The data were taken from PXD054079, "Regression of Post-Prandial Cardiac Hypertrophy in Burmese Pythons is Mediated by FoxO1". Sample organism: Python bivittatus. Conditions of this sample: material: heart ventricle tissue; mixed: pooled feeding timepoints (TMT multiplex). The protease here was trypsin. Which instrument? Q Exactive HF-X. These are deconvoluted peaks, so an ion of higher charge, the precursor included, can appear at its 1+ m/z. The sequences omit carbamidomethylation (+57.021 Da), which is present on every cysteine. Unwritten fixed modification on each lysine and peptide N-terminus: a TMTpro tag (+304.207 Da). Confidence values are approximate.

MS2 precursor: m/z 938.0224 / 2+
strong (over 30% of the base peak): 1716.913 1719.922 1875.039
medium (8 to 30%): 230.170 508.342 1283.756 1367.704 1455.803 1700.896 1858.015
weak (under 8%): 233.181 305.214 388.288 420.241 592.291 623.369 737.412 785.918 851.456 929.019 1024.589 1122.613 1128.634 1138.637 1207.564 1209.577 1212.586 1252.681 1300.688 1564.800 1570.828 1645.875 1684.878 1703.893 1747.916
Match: DGDKNNDGK, very high, 99%
Mods: only the fixed ones
Calculated mass: 1874.0315 Da
Precursor error: -0.7 ppm
Matched intensity: 55%
Backbone bonds with an ion: 6 of 8
Taxon: Python bivittatus
Neutral mass: 1874.030 Da
Fragment annotation:
mz,ion
508.34,y2
623.37,y3
737.41,y4
851.46,y5
1283.76,y6
1455.80,y8
420.24,b1
592.29,b3
1024.59,b4
1138.64,b5
1252.68,b6
1367.70,b7
929.02,precursor-H2O(2+)
1875.04,precursor
305.21,intact tag